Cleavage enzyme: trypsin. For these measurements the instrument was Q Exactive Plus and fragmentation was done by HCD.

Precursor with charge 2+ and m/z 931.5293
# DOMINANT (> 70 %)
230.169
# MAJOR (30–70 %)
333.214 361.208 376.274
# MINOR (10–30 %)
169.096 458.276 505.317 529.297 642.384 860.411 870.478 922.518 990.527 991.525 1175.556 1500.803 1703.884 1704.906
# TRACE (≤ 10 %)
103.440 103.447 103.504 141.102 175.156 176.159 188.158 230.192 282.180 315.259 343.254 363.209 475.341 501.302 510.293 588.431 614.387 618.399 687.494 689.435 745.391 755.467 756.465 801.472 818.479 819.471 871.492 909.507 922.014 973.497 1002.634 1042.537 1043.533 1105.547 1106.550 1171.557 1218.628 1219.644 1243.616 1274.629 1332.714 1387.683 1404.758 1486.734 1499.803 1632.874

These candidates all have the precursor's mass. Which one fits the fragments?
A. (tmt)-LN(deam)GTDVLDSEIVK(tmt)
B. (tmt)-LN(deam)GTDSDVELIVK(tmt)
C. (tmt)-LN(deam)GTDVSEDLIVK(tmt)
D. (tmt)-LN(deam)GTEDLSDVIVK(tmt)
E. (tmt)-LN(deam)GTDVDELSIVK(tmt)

D, sequence (tmt)-LN(deam)GTEDLSDVIVK(tmt). In terms of matched b and y ions, the counts are 7 for A, 7 for B, 7 for C, 13 for D and 7 for E.

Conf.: 0.99
Fragment annotation:
* 230.17 = cleaved tag
* 315.26 = a1
* 343.25 = b1
* 376.27 = y1
* 458.28 = b2
* 475.34 = y2
* 588.43 = y3
* 687.49 = y4
* 745.39 = b5
* 860.41 = b6
* 922.52 = parent-H2O²⁺
* 973.50 = b7
* 1002.63 = y7
* 1042.54 = b8-H2O
* 1175.56 = b9
* 1274.63 = b10
* 1387.68 = b11
* 1404.76 = y11